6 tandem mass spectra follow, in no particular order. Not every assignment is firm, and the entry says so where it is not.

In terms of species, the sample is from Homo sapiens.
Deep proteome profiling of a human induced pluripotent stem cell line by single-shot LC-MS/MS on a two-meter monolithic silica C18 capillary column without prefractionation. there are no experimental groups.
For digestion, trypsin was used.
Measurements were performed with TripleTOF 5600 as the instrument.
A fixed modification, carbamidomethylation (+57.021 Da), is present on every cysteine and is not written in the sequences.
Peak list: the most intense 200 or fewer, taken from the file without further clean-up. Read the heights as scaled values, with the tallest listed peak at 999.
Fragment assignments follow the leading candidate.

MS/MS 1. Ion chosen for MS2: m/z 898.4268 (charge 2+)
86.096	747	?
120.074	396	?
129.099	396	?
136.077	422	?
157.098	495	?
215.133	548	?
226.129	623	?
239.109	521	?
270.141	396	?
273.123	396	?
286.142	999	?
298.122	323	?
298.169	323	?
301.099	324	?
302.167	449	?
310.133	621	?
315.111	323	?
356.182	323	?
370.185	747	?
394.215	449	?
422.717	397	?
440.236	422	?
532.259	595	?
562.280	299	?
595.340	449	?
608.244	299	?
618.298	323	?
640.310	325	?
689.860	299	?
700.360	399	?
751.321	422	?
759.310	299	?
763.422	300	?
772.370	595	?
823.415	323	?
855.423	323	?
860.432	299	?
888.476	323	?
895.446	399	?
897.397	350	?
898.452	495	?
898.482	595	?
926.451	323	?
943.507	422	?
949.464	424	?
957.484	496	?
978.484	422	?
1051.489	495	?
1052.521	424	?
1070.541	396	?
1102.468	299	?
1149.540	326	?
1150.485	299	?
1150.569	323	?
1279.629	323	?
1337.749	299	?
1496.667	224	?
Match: no peptide assigned

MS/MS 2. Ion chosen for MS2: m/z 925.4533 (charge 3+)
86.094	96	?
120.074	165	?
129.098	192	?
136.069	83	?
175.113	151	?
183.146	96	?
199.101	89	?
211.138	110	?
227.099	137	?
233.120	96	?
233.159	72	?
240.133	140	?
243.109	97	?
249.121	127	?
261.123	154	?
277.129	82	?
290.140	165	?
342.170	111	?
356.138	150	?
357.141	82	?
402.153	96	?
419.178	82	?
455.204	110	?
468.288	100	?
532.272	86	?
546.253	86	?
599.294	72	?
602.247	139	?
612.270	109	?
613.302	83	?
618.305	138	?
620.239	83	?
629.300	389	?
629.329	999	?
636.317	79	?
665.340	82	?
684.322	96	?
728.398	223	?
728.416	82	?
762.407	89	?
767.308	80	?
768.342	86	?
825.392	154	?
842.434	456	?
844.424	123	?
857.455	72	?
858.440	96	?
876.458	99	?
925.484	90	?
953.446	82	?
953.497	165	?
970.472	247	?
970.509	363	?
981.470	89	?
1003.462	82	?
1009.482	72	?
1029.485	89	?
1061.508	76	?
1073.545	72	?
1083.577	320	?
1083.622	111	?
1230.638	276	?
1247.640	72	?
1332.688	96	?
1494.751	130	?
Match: no confident match

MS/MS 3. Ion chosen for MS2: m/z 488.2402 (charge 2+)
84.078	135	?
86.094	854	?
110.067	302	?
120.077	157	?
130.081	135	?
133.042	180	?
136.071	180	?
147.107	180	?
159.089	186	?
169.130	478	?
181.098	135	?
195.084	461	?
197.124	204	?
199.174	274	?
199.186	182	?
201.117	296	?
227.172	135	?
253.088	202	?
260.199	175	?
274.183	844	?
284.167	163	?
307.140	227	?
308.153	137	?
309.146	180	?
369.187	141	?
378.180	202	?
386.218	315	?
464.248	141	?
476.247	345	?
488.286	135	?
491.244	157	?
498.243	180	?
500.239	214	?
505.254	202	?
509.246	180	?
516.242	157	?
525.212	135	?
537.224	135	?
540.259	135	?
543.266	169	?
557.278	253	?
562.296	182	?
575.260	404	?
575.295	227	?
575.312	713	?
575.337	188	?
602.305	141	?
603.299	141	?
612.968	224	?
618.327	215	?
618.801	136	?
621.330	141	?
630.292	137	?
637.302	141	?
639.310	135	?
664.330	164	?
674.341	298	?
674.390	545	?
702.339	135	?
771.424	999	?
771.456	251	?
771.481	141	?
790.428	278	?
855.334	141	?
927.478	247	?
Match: no peptide assigned

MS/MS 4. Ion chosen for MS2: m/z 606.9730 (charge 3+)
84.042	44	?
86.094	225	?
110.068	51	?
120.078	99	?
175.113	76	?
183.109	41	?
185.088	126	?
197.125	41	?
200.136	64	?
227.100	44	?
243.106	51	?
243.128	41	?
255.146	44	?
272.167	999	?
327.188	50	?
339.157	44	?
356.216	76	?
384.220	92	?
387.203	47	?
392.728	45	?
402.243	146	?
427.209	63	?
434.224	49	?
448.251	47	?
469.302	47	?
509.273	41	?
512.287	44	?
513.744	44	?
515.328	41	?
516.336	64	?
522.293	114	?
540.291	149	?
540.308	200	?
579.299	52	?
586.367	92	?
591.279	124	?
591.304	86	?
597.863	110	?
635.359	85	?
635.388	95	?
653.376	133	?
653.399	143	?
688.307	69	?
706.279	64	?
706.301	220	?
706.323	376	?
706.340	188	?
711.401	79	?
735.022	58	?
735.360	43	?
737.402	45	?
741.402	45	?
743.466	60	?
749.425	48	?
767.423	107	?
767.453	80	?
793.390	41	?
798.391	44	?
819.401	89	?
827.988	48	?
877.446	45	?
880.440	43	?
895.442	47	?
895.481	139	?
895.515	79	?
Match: unknown

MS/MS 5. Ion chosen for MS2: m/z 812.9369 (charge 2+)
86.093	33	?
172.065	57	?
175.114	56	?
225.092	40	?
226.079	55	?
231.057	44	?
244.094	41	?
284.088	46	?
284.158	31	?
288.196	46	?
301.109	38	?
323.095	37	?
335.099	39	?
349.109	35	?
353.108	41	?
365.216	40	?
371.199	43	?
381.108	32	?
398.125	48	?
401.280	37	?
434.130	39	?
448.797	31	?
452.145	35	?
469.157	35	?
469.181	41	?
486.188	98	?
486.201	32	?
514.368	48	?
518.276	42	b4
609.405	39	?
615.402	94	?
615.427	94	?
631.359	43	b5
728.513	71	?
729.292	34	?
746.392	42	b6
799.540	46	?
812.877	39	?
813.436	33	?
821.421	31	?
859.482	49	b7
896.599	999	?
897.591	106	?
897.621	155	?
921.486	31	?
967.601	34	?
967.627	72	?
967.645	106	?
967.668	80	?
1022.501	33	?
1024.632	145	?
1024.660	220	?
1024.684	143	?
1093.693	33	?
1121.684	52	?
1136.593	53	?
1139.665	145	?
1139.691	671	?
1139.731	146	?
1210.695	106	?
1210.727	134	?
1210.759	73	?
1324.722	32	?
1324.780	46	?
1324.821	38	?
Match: M[Oxidation]LRTLDLSYNNIR
Est. probability: 45%

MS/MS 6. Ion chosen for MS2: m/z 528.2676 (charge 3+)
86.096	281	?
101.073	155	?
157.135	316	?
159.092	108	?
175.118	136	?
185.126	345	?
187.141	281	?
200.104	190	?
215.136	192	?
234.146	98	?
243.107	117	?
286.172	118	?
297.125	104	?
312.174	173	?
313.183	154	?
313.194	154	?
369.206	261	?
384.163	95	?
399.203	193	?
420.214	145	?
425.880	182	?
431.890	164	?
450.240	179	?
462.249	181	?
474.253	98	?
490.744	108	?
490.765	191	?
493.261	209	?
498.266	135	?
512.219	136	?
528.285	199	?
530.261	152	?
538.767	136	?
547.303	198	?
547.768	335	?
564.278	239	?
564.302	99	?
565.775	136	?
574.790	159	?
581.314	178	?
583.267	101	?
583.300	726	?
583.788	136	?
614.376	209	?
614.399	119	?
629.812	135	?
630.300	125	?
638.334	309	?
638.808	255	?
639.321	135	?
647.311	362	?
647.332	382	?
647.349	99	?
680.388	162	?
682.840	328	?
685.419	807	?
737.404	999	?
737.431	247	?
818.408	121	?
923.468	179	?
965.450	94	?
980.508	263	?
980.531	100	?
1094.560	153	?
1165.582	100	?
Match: unassigned